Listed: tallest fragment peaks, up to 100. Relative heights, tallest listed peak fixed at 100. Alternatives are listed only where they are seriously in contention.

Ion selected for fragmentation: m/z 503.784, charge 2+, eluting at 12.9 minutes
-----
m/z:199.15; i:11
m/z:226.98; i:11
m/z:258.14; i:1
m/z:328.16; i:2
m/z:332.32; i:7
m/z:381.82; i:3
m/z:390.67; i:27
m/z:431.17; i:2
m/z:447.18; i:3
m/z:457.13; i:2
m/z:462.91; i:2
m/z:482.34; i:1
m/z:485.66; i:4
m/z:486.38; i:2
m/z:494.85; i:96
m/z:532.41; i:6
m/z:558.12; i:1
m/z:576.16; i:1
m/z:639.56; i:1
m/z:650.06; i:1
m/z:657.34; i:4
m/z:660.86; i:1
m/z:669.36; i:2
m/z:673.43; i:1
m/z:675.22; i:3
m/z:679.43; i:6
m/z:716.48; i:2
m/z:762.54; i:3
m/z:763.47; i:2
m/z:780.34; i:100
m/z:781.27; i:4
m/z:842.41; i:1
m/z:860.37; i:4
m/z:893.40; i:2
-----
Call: IITM[Oxidation]TVGQK
Reliability: 99%
Elemental formula: C43H79N11O14S; Calculated mass: 1005.5529 Da; Matched intensity: 88%; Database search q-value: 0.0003; Residues the ladder does not order: T5-V6, G7-Q8
Annotated peaks: y7 at 780.34, precursor-H2O^2 at 494.85, y7^2 at 390.67, b2 at 226.98, a2 at 199.15, y3 at 332.32, y6 at 679.43, y5 at 532.41, b8 at 860.37, y7+i at 781.27, b6-H2O at 657.34, b6 at 675.22, y7-H2O^2 at 381.82

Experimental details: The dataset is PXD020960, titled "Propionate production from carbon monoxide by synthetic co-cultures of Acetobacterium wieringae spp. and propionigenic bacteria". Species listed for the study: Acetobacterium wieringae and Anaerotignum neopropionicum DSM 3847. Digest: trypsin. Fragmentation: CID; instrument: LTQ Orbitrap. Fragments were measured at unit resolution, so match them within 0.5 m/z.